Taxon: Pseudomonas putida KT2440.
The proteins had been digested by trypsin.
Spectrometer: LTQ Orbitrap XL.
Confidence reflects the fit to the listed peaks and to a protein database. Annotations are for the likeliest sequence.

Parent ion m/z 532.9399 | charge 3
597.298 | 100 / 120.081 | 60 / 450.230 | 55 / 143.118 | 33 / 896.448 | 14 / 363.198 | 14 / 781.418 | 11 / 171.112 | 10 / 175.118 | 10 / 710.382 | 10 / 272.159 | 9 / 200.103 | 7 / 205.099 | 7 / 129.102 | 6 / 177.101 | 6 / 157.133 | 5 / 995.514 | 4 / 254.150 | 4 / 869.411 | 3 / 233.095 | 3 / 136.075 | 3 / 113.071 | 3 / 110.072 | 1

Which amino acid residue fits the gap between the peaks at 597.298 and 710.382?
The distance between the peaks is 113.084, which fits the residue mass of leucine or isoleucine (L/I), 113.084.

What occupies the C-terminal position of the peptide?
Arginine, written R.

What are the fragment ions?
| m/z | ion |
|---|---|
| 175.118 | y1 |
| 363.198 | y3 |
| 450.230 | y4 |
| 597.298 | y5 |
| 710.382 | y6 |
| 781.418 | y7 |
| 896.448 | y8 |
| 995.514 | y9 |
| 171.112 | b2 |
| 272.159 | b3 |
| 254.150 | b3-H2O |
| 869.411 | b9-H2O |
| 143.118 | a2 |
| 200.103 | internal AQ |
| 205.099 | internal TM-CO |
| 233.095 | internal TM |
| 120.081 | imm(F) |

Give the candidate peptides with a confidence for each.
{"GLTMAQVDAIFSSTR": "99%"}

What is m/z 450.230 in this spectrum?
m/z 450.230 is due to y4, that is, the last 4 residues (SSTR), charge 1+.

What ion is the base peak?
The peak at m/z 597.298 comes from y5, that is, the last 5 residues (FSSTR), charge 1+.